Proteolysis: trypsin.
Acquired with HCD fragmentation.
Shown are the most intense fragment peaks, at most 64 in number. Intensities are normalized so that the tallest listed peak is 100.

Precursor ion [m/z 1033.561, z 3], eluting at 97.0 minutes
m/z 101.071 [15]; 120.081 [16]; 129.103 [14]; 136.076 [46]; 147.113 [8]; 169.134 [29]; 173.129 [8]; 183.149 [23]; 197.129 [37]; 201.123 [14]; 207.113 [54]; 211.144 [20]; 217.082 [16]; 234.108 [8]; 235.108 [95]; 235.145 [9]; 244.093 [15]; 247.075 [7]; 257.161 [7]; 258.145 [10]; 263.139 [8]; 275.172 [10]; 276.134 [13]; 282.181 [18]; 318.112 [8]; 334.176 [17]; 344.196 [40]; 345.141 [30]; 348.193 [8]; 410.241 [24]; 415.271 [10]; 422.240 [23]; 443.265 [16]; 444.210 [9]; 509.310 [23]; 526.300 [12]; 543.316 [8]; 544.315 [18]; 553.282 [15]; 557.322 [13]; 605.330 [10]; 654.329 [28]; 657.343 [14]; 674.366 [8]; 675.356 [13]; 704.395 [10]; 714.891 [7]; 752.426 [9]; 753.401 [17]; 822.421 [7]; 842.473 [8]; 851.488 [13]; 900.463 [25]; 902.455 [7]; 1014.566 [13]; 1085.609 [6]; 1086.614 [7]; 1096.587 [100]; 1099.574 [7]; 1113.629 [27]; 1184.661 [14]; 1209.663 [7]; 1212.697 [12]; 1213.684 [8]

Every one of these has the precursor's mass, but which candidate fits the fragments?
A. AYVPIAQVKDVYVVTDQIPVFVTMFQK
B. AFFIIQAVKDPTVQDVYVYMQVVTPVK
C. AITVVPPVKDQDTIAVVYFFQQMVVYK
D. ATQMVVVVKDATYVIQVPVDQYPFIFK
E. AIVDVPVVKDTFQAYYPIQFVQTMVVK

Candidate A.

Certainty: very strong, 99%
Fragment ions:
* 101.071 = immonium Q
* 120.081 = immonium F
* 129.103 = y1-H2O
* 136.076 = immonium Y
* 147.113 = y1
* 169.134 = internal VP-CO
* 173.129 = internal VT-CO
* 183.149 = internal PI-CO
* 197.129 = internal VP
* 201.123 = internal VT
* 207.113 = a2
* 211.144 = internal PI
* 217.082 = internal TD
* 235.108 = b2
* 235.145 = internal YV-CO
* 244.093 = internal DQ
* 257.161 = y2-H2O
* 258.145 = y2-NH3
* 263.139 = internal YV
* 275.172 = y2
* 276.134 = internal FQ
* 282.181 = internal PIA
* 334.176 = b3
* 344.196 = internal PVF
* 345.141 = internal TDQ
* 348.193 = internal FVT
* 410.241 = internal PIAQ
* 422.240 = y3
* 443.265 = internal PVFV
* 444.210 = internal VTDQ
* 509.310 = internal PIAQV
* 526.300 = b5-H2O
* 544.315 = b5
* 553.282 = y4
* 605.330 = y10²⁺
* 654.329 = y5
* 674.366 = b12²⁺
* 675.356 = internal PVFVTM
* 714.891 = b13-H2O²⁺
* 753.401 = y6
* 842.473 = b8
* 900.463 = y7
* 1085.609 = b10
* 1086.614 = b10 M+1
* 1096.587 = y9
* 1184.661 = b11
* 1209.663 = y10